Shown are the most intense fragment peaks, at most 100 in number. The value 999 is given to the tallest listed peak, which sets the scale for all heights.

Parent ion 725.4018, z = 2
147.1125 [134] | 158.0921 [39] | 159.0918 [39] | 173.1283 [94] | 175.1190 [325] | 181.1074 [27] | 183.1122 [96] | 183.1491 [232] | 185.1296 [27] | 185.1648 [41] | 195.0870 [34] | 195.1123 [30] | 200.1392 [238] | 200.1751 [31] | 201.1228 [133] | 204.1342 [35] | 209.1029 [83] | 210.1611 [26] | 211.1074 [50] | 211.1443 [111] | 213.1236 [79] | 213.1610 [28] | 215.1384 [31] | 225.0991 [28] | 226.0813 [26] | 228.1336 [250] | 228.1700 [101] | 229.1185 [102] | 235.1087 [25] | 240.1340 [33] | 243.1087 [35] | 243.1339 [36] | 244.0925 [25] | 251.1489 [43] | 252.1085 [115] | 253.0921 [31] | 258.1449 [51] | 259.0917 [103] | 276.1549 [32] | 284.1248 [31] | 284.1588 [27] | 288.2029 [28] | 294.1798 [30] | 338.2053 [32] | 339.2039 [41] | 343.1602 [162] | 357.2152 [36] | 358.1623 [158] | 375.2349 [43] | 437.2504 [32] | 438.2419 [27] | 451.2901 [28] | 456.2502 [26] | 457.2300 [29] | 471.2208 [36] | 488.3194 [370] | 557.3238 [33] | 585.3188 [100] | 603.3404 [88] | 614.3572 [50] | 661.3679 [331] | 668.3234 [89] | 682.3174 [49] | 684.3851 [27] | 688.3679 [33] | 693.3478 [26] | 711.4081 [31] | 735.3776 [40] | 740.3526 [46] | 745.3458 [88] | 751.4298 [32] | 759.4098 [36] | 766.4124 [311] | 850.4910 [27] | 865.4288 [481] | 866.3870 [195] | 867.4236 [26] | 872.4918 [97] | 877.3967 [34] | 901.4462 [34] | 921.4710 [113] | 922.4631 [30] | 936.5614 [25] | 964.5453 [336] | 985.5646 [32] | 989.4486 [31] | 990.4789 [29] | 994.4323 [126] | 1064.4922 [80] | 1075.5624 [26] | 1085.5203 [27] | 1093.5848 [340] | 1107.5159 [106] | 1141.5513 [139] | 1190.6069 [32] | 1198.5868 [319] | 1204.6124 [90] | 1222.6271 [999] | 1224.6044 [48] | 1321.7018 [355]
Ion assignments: 175.1190 [y1 +R], 288.2029 [y2 +I], 375.2349 [y3 +S], 488.3194 [y4 +L], 603.3404 [y5 +D], 766.4124 [y6 +Y], 964.5453 [y8 +VV], 1093.5848 [y9 +E], 1222.6271 [y10 +E], 1321.7018 [y11 +V], 228.1700 [b2 +KV], 357.2152 [b3 +E], 585.3188 [b5 +EV], 684.3851 [b6 +V], 1075.5624 [b9 +YDL], 158.0921 [y1-NH3], 1204.6124 [y10-H2O], 210.1611 [b2-H2O], 211.1443 [b2-NH3], 339.2039 [b3-H2O], 200.1751 [a2], 358.1623 [int VEE], 457.2300 [int VEEV]
Call: KVEEVVYDLSIR - 99%
Modifications: none | Elemental formula: C65H108N16O21 | Calculated mass: 1448.7875 Da | Intensity explained: 41% | Species: Homo sapiens | Order taken from the database: none

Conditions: The sample material stems from Homo sapiens. Tryptic digests of meningeal cells; about 3 µg peptides on an Ultimate 3000 RSLCnano with in-house C18 column and 140 min gradient, coupled to a Q Exactive HF; data-dependent top-16 acquisition, positive mode, HCD. Sample details: material: primary meningeal cells; extract: tryptic digest, total proteome. Enzymatic digestion was performed using trypsin. The spectra were recorded on Q Exactive HF.